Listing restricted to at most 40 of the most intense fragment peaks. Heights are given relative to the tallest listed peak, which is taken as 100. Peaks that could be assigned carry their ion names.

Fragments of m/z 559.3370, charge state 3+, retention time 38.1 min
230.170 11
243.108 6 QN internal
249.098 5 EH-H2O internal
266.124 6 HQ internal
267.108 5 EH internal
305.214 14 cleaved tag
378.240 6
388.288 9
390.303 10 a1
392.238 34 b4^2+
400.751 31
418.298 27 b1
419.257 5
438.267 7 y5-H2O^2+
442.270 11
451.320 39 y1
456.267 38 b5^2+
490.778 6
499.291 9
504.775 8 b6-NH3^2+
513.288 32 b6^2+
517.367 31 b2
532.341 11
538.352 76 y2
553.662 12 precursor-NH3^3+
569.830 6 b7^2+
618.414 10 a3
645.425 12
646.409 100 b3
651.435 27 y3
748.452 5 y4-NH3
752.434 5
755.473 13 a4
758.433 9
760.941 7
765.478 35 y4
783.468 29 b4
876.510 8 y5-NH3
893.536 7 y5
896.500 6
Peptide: (tmtpro)-IVEHQNLSK(tmtpro)
How sure: 0.99
Competing matches: nothing close
Molecular formula: C62[13C]14H128N16[15N]4O21; Calculated mass: 1674.9914 Da; Precursor error: -1.3 ppm; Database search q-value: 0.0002; Protein's organism: Homo sapiens; Precursor neutral mass: 1674.989 Da

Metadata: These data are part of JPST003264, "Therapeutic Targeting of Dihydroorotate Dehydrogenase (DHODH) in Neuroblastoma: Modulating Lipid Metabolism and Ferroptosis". The material is from Homo sapiens. The sample: strain: SK-N-BE(2)C; material: cells; medium: DMEM with 10% fetal bovine serum; mixed conditions: Regorafenib vs DMSO vehicle, DHODH shRNA knockdown vs LacZ control; fraction: fraction 7. Protease: trypsin. Peptides were fragmented with HCD and the spectra were recorded on Orbitrap Fusion Lumos.